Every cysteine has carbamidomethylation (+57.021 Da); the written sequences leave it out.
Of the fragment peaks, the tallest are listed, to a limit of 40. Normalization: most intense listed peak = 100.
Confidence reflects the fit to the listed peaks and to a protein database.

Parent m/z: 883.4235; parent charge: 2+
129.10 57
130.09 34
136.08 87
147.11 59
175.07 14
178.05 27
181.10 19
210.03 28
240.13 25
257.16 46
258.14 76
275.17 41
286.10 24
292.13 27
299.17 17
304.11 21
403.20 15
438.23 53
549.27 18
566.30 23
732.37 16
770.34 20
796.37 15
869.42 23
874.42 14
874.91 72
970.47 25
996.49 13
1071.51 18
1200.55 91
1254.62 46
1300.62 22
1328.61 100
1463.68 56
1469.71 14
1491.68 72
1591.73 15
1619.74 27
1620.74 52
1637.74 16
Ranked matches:
1. SSEFYRVTTEQYQK [0.99]
Share of listed intensity explained: 84%; Bond coverage: 10 of 13; Protein match: MICOS complex subunit MIC19 (CHCHD3, Q9NX63); Residues: 152-165; Order not shown by the fragments: F4-R6
Ion assignments:
* 147.11 = y1+
* 275.17 = y2+
* 438.23 = y3+
* 566.30 = y4+
* 796.37 = y6+
* 996.49 = y8+
* 175.07 = b2+
* 304.11 = b3+
* 770.34 = b6+
* 869.42 = b7+
* 970.47 = b8+
* 1071.51 = b9+
* 1200.55 = b10+
* 1328.61 = b11+
* 1491.68 = b12+
* 1619.74 = b13+
* 129.10 = y1-H2O+
* 130.09 = y1-NH3+
* 257.16 = y2-H2O+
* 258.14 = y2-NH3+
* 549.27 = y4-NH3+
* 286.10 = b3-H2O+
* 1300.62 = a11+
* 1463.68 = a12+
* 1591.73 = a13+
* 874.42 = p-H2O++
* 874.91 = p-NH3++
* 292.13 = int QY
* 136.08 = Y immonium
* 1620.74 = b13+ M+1

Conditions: The study's record names Homo sapiens and Mus musculus. Digestion protease: trypsin. These spectra were measured on Q Exactive.